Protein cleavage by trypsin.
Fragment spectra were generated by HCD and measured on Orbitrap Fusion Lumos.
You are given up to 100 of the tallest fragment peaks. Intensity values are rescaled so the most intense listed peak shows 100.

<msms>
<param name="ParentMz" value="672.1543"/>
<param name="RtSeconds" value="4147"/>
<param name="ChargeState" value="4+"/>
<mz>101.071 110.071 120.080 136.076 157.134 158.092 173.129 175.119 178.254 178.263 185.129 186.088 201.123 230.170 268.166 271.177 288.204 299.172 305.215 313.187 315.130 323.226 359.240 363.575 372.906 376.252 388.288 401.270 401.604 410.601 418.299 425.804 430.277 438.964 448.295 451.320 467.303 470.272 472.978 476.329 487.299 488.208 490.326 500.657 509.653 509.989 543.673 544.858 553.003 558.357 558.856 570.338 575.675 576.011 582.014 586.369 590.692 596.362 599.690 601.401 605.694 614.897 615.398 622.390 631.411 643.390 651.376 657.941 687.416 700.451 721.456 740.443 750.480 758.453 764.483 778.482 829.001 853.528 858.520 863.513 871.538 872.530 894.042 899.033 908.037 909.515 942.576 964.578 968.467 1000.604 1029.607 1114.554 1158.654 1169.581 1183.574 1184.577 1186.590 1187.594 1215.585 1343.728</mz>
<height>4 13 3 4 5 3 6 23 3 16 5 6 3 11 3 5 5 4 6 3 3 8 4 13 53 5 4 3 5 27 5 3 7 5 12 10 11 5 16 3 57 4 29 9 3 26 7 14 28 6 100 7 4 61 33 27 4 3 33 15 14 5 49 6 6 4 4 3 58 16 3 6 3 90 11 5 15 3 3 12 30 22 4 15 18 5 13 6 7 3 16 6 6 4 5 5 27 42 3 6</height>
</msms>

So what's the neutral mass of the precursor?
Using (m/z − 1.00728) × 4, the mass is 2684.588 Da.

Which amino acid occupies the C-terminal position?
R, that is, arginine.

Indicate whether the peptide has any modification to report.
Yes, report a TMTpro tag on the N-terminus and a TMTpro tag on K2.

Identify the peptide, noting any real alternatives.
(+304.21)-LK(+304.21)EHIIGQESAIATVGAAIR
Conf.: near certain, 99%

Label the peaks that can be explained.
175.12: y1
288.20: y2
359.24: y3
430.28: y4
487.30: y5
586.37: y6
687.42: y7
758.45: y8
871.54: y9
942.58: y10
1029.61: y11
1158.65: y12
1343.73: y14
418.30: b1
425.80: b2(2+)
490.33: b3(2+)
558.86: b4(2+)
372.91: b4(3+)
615.40: b5(2+)
410.60: b5(3+)
448.30: b6(3+)
700.45: b7(2+)
467.30: b7(3+)
764.48: b8(2+)
509.99: b8(3+)
829.00: b9(2+)
553.00: b9(3+)
582.01: b10(3+)
908.04: b11(2+)
605.69: b11(3+)
964.58: b12(2+)
643.39: b12(3+)
158.09: y1-NH3
271.18: y2-NH3
470.27: y5-NH3
740.44: y8-H2O
853.53: y9-H2O
863.51: b10-H2O(2+)
899.03: b11-H2O(2+)
157.13: int(AI-CO)
173.13: int(TV-CO)
185.13: int(AI)
186.09: int(GQ)
201.12: int(TV)
299.17: int(IGQ)
313.19: int(GAAI)
315.13: int(GQE)
101.07: imm Q
110.07: imm H
305.22: intact tag
Probable second peptide in the scan: (+304.21)-AFVVGMMER (2+, m/z 672.36): b3 622.39, b4 721.46, b5 778.48, b6 909.52, y8 968.47